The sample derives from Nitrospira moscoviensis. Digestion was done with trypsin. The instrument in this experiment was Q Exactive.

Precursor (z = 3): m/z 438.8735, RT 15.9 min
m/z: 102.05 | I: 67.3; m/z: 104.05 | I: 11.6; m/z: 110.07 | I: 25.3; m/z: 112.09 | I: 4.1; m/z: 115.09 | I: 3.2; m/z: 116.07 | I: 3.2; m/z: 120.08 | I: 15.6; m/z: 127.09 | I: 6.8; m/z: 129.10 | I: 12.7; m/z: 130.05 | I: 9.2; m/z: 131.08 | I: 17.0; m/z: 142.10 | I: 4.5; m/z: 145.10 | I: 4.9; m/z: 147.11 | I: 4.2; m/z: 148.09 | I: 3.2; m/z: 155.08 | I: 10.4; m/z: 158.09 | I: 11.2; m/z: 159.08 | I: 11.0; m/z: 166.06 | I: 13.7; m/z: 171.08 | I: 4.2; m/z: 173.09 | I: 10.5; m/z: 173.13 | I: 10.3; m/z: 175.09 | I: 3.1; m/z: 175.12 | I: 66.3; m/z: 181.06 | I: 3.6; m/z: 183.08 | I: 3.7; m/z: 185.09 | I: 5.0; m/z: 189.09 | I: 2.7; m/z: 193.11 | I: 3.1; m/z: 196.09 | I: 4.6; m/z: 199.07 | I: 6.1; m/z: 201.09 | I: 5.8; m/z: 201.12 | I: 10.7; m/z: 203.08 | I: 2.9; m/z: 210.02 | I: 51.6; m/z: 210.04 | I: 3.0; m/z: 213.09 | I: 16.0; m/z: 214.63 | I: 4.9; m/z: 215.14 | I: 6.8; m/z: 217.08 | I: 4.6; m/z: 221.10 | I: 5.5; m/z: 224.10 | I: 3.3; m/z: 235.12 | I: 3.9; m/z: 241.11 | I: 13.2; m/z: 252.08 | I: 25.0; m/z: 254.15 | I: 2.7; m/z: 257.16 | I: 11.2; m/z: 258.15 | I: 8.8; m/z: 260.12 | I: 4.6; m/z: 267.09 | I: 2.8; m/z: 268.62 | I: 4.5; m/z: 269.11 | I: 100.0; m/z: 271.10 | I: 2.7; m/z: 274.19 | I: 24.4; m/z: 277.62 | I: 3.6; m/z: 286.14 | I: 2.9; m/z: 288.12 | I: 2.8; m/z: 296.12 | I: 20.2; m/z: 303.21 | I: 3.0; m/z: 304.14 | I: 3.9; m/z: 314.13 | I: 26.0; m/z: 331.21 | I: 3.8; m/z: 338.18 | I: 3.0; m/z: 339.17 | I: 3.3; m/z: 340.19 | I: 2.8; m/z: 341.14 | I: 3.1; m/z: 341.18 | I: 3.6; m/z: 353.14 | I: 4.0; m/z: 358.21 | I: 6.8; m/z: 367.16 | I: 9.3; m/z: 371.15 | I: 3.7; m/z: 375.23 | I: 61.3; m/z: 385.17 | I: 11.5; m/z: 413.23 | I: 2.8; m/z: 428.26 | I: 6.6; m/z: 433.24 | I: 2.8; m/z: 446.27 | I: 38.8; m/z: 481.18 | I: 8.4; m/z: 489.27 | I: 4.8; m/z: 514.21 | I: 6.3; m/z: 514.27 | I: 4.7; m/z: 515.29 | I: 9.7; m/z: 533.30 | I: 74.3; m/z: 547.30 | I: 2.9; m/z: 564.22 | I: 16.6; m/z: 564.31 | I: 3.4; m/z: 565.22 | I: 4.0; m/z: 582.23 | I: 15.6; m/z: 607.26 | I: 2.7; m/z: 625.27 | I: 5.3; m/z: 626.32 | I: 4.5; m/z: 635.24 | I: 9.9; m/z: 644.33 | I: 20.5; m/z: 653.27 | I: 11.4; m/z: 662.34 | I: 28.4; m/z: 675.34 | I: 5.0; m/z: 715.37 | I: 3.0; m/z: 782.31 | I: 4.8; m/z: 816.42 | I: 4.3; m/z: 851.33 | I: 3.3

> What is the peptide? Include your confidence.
{"MHPDTAESATVR": 0.99}

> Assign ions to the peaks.
y1 175.12
y2 274.19
y3 375.23
y4 446.27
y5 533.30
y6 662.34
b2 269.11
b4 481.18
b5 582.23
b6 653.27
b7 782.31
y1-NH3 158.09
y2-NH3 257.16
y3-NH3 358.21
y4-H2O 428.26
y4-H2O++ 214.63
y5-H2O 515.29
y5-H2O++ 258.15
y6-H2O 644.33
y7-H2O 715.37
y8-H2O 816.42
b5-H2O 564.22
b8-H2O 851.33
a2 241.11
internal SA-CO 131.08
internal TA-CO 145.10
internal TA-H2O 155.08
internal SA 159.08
internal TA 173.09
internal TV-CO 173.13
internal AE-H2O 183.08
internal PD-CO 185.09
internal DT-CO 189.09
internal DT-H2O 199.07
internal AE 201.09
internal TV 201.12
internal PD 213.09
internal DT 217.08
internal HP 235.12
internal SAT 260.12
internal DTA 288.12
internal PDT-H2O 296.12
internal PDT 314.13
internal PDTA 385.17
internal PDTAE 514.21
imm(E) 102.05
imm(M) 104.05
imm(H) 110.07
imm(R-NH3) 112.09

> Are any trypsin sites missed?
None were missed.